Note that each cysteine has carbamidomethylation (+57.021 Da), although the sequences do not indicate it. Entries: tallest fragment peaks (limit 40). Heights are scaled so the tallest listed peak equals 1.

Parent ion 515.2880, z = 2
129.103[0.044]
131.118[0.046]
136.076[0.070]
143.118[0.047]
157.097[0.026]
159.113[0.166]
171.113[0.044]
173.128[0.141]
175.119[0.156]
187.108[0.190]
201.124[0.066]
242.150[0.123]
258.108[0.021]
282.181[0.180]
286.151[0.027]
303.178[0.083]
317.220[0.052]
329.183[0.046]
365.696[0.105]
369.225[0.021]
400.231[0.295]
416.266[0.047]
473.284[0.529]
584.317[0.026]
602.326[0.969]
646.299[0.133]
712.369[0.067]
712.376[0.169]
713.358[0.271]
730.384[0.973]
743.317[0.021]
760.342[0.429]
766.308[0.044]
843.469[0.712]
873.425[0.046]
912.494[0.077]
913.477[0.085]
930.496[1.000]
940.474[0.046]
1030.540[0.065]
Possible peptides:
#1 VSLQEGLQR | 99%
Modifications: none | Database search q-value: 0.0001 | Taxon: Trichoplusia ni
Fragment assignments:
* 143.118 = int(GL-CO)
* 159.113 = a2
* 171.113 = int(GL)
* 173.128 = int(SL-CO)
* 175.119 = y1
* 187.108 = b2
* 201.124 = int(SL)
* 242.150 = int(LQ)
* 258.108 = int(QE)
* 282.181 = b3-H2O
* 286.151 = y2-NH3
* 303.178 = y2
* 329.183 = int(SLQ)
* 365.696 = y6(2+)
* 416.266 = y3
* 473.284 = y4
* 584.317 = y5-H2O
* 602.326 = y5
* 712.376 = y6-H2O
* 713.358 = y6-NH3
* 730.384 = y6
* 843.469 = y7
* 912.494 = y8-H2O
* 913.477 = y8-NH3
* 930.496 = y8

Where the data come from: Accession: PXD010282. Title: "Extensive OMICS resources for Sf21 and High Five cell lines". Species in the dataset: Spodoptera frugiperda and Trichoplusia ni. Conditions of this sample: strain: High Five; material: cells; extract: tryptic peptides, high pH reversed-phase prefractionated; method: MaxQuant Andromeda peak list, HCD FTMS. The digestion used trypsin. The software merged each recognised isotope cluster into one peak at charge 1.